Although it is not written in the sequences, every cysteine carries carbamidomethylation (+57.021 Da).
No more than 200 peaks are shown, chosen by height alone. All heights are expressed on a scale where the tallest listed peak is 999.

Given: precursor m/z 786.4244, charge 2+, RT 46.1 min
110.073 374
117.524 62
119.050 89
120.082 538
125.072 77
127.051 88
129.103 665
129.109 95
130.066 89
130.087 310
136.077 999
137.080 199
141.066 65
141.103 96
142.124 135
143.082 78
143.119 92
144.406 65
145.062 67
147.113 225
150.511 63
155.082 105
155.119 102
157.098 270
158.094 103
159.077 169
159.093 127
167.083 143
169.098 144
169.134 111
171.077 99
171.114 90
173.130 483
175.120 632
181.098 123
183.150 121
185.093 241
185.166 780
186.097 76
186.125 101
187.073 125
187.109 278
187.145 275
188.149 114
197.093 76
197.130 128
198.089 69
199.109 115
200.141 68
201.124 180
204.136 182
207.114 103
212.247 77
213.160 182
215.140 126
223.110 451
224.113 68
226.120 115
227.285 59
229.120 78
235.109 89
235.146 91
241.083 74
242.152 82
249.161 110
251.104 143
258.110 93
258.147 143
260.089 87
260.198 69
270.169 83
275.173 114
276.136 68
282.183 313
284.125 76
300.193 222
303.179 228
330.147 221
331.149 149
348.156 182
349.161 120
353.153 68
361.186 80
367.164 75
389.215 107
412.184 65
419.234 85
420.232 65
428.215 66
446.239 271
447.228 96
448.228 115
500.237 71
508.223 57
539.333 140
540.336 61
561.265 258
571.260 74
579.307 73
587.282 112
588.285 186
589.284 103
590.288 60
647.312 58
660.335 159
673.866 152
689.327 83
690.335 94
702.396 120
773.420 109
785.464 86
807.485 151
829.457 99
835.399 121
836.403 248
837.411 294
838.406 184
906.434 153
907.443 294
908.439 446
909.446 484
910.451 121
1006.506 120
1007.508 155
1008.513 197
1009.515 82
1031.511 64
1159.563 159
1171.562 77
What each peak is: none made
Best hit: unknown
Observed mass: 1570.834 Da

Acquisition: Source species: Homo sapiens. Sample conditions: strain: MDA-MB-231; material: conditioned medium (secretome); health: breast cancer; time: 48 h conditioning. Protease for the digest: trypsin. MS instrument: Q Exactive HF.